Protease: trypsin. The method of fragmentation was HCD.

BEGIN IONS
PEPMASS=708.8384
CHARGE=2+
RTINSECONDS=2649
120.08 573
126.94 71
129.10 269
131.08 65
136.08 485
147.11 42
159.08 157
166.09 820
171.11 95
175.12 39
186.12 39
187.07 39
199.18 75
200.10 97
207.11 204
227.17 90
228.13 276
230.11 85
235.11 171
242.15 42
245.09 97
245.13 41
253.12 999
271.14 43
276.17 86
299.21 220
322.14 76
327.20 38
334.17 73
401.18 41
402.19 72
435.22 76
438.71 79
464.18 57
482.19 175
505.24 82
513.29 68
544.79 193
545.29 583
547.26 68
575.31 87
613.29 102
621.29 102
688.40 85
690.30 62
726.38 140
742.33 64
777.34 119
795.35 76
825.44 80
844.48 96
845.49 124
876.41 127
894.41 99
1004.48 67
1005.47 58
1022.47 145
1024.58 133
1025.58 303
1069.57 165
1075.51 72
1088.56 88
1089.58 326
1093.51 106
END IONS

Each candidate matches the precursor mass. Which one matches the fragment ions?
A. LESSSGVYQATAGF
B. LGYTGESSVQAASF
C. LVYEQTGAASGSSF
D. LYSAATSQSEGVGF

Option B.

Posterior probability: 99%
Identified fragments: 120.08 is imm. F | 131.08 is TG-28 internal | 136.08 is imm. Y | 159.08 is TG internal | 166.09 is y1 | 171.11 is b2 | 187.07 is GE internal | 200.10 is QA internal | 228.13 is VQ internal | 230.11 is AAS internal | 235.11 is y2-18 | 253.12 is y2 | 271.14 is QAA internal | 322.14 is GYT internal | 334.17 is b3 | 402.19 is SSVQ internal | 435.22 is b4 | 505.24 is y5-18 | 621.29 is b6 | 690.30 is b7-18 | 777.34 is b8-18 | 795.35 is b8 | 876.41 is b9-18 | 894.41 is b9 | 1022.47 is b10 | 1075.51 is b11-18 | 1093.51 is b11